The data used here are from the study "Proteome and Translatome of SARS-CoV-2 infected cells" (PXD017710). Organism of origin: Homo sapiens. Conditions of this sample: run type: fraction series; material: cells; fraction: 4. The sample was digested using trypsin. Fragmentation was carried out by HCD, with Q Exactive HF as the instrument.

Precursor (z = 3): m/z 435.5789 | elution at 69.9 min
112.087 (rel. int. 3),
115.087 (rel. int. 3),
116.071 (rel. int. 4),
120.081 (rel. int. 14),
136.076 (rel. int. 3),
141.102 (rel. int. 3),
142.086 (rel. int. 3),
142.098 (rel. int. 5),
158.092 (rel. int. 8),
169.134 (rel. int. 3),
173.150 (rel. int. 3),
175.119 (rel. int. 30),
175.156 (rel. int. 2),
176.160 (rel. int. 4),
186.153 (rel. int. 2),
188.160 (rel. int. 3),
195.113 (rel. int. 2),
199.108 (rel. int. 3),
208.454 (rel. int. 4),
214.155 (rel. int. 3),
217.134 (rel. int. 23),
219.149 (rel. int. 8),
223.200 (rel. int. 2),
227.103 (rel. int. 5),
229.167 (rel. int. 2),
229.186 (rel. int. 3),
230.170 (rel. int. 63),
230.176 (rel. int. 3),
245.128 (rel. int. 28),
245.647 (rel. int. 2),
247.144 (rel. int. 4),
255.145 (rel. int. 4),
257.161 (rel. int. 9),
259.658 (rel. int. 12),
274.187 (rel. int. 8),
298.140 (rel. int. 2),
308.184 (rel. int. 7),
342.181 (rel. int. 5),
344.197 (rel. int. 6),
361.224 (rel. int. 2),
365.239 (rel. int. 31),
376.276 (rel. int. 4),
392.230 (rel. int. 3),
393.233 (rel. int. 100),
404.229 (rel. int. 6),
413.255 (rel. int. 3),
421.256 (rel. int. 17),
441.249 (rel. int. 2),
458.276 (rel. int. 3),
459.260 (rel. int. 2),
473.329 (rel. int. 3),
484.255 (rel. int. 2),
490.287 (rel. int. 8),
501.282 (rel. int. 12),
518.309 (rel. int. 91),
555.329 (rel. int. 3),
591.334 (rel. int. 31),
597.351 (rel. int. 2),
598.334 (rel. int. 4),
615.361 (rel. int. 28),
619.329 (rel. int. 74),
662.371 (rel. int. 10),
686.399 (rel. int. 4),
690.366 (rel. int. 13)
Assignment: [TMT6plex]-YPEAPPFVR [secure]
Modified residues: a TMT 6/10/11-plex tag on the N-terminus; Chemical formula: C60[13C]4H94N13[15N]O15; Intensity explained: 89%; Protein: Ubiquitin-conjugating enzyme E2 variant 1 (UBE2V1, Q13404); Position in protein: 75-83; Observed mass: 1303.715 Da
Peak annotations: imm. R-NH3 = 112.087, imm. F = 120.081, imm. Y = 136.076, y1-NH3 = 158.092, y1 = 175.119, internal PP = 195.113, internal PE-CO = 199.108, internal PF-CO = 217.134, internal FV-CO = 219.149, internal PE = 227.103, cleaved tag = 230.170, internal PF = 245.128, internal FV = 247.144, y2-NH3 = 257.161, y4²⁺ = 259.658, y2 = 274.187, internal PEA = 298.140, y5²⁺ = 308.184, internal PPF = 342.181, internal PFV = 344.197, a1 = 365.239, b1 = 393.233, y3-NH3 = 404.229, y3 = 421.256, internal PPFV = 441.249, b2 = 490.287, y4-NH3 = 501.282, y4 = 518.309, a3 = 591.334, y5-NH3 = 598.334, y5 = 615.361, b3 = 619.329, a4 = 662.371, y6 = 686.399, b4 = 690.366